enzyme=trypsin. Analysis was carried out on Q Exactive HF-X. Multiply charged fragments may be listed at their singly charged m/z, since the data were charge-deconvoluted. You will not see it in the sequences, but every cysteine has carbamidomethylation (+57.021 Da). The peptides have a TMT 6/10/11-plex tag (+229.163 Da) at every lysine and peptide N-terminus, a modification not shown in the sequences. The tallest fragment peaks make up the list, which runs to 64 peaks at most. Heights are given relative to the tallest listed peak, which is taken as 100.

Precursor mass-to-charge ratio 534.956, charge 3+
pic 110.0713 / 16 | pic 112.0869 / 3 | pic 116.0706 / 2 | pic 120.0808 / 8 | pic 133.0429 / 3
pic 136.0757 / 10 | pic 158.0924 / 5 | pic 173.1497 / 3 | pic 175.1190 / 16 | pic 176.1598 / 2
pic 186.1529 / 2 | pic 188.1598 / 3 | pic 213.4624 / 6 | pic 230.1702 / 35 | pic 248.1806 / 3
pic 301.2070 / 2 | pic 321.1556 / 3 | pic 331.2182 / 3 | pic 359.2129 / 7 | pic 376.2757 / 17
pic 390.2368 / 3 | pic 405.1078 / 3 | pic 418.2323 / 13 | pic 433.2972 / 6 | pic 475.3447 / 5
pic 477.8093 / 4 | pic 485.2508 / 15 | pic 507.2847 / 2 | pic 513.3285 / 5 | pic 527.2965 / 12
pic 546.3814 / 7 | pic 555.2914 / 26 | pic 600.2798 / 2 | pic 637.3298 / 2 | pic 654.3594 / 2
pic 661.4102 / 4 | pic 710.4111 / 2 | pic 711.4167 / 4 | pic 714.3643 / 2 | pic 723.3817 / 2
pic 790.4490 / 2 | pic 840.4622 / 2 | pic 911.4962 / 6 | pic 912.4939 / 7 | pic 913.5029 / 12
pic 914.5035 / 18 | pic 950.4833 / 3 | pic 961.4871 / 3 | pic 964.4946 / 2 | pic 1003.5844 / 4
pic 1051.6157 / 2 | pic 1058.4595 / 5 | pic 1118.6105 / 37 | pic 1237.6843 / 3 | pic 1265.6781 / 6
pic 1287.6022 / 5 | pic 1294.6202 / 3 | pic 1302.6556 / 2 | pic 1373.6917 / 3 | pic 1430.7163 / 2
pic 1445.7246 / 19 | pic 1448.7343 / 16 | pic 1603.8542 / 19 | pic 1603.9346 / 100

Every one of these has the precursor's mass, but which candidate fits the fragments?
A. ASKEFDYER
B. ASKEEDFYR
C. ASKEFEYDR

(B)
A count of matched b and y ions gives 3 for A, 8 for B and 3 for C.

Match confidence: high, 99%
Ions assigned:
* 112.0869 = Imm-R-NH3
* 120.0808 = Imm-F
* 136.0757 = Imm-Y
* 158.0924 = y1-NH3
* 175.1190 = y1
* 230.1702 = cleaved tag
* 301.2070 = b1
* 321.1556 = y2-NH3
* 485.2508 = y3
* 600.2798 = y4
* 1003.5844 = b5
* 1118.6105 = b6
* 1237.6843 = a7
* 1265.6781 = b7
* 1302.6556 = y8